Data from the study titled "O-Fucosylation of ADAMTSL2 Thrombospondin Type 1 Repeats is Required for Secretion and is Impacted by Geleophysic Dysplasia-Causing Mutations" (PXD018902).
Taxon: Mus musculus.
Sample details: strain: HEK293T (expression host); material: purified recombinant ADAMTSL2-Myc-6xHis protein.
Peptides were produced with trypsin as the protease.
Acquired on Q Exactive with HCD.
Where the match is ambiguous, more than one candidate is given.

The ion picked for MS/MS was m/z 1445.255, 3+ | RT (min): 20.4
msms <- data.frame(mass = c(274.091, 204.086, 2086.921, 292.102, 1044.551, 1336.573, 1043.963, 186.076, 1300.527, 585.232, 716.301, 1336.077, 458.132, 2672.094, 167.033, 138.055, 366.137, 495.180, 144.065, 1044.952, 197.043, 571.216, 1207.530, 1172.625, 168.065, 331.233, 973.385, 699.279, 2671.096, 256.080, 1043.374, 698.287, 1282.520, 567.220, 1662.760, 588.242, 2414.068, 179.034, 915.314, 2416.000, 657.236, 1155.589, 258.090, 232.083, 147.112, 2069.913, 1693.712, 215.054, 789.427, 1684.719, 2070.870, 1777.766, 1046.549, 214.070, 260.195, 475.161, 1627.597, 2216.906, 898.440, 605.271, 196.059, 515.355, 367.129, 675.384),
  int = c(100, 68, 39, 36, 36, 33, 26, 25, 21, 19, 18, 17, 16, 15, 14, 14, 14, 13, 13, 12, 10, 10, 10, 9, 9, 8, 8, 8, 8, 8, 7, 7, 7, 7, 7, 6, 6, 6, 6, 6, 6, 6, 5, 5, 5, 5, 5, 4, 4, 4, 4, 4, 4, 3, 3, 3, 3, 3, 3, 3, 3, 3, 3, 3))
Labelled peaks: 147.112 is y(1) +K, 260.195 is y(2) +I, 331.233 is y(3) +A, 515.355 is y(5) +AL, 675.384 is y(6) +C[Carbamidomethyl], 789.427 is y(7) +N, 1044.551 is y(10) +PGT, 1172.625 is y(11) +Q, 1662.760 is y(15), 1777.766 is y(16) +D, 2086.921 is y(19) +PPD, 1043.963 is y(19)++, 2414.068 is y(22) +PTE, 1207.530 is y(22)++, 1336.077 is y(24)++ +PC[Carbamidomethyl], 475.161 is b(4), 588.242 is b(5) +L, 716.301 is b(6) +Q, 973.385 is b(8) +PC[Carbamidomethyl], 1300.527 is b(11) +PTE, 1155.589 is y(11)-NH3, 2069.913 is y(19)-NH3, 458.132 is b(4)-NH3, 571.216 is b(5)-NH3, 698.287 is b(6)-H2O, 699.279 is b(6)-NH3, 1282.520 is b(11)-H2O, 138.055 is ox HexNAc fragment, 144.065 is ox HexNAc fragment, 168.065 is ox HexNAc-2H2O, 186.076 is ox HexNAc-H2O, 204.086 is ox HexNAc, 274.091 is ox NeuAc-H2O, 292.102 is ox NeuAc, 366.137 is ox HexHexNAc, 657.236 is ox HexHexNAcNeuAc, 1693.712 is Y0++, 258.090 is internal-PC[Carbamidomethyl], 585.232 is internal-PC[Carbamidomethyl]PTE, 1336.573 is y(24)++ isotope
Likeliest peptide: QAC[Carbamidomethyl]DLQPC[Carbamidomethyl]PTEPPDDSC[Carbamidomethyl]QDQPGTNC[Carbamidomethyl]ALAIK + O-linked sugar of composition HexNAc1Hex1NeuAc2 (+947.323 Da) (site open) (prob. 0.90)
Observed mass: 4332.743 Da